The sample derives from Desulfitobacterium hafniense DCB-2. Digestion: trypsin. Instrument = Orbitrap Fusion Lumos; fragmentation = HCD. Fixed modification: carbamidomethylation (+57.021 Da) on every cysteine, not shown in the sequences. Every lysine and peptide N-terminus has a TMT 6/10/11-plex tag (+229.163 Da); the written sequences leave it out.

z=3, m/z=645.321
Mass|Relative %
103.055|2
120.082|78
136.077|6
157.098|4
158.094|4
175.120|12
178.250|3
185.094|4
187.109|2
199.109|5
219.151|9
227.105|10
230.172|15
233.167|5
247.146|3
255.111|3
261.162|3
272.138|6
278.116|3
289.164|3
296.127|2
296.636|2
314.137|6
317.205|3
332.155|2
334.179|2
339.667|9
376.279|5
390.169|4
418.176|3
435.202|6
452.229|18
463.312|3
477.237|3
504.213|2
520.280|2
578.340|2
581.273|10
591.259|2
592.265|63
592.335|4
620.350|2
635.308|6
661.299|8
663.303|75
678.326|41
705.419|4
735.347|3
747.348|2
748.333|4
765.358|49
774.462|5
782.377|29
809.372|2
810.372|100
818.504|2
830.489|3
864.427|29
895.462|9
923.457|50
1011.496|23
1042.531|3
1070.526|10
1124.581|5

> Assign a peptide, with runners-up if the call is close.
{"SCDAFLFVSPEYNR": 0.99}

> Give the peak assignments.
120.082 = immonium F | 136.077 = immonium Y | 157.098 = int SP-CO | 158.094 = y1-NH3 | 175.120 = y1 | 185.094 = int SP | 187.109 = int VS | 199.109 = int PE-CO | 219.151 = int FV-CO | 227.105 = int PE | 230.172 = intact tag | 233.167 = int FL-CO | 247.146 = int FV | 261.162 = int FL | 272.138 = y2-NH3 | 278.116 = int YN | 289.164 = y2 | 296.127 = int SPE-H2O | 314.137 = int SPE | 317.205 = b1 | 334.179 = int FVS | 339.667 = y5²⁺ | 390.169 = int PEY | 435.202 = y3-NH3 | 452.229 = y3 | 477.237 = b2 | 504.213 = int PEYN | 581.273 = y4 | 592.265 = b3 | 635.308 = a4 | 661.299 = y5-NH3 | 663.303 = b4 | 678.326 = y5 | 747.348 = y6-H2O | 748.333 = y6-NH3 | 765.358 = y6 | 782.377 = a5 | 809.372 = y13²⁺ | 810.372 = b5 | 864.427 = y7 | 895.462 = a6 | 923.457 = b6 | 1011.496 = y8 | 1042.531 = a7 | 1070.526 = b7 | 1124.581 = y9

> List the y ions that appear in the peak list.
y1, y2, y3, y4, y5, y6, y7, y8, y9 and y13.

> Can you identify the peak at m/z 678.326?
m/z 678.326 is assigned as y5, that is, the last 5 residues (PEYNR), charge 1+.

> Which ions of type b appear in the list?
b1, b2, b3, b4, b5, b6 and b7.

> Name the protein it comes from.
NADPH-dependent FMN reductase (Dhaf_2303, B8FTA0), residues 70 to 83.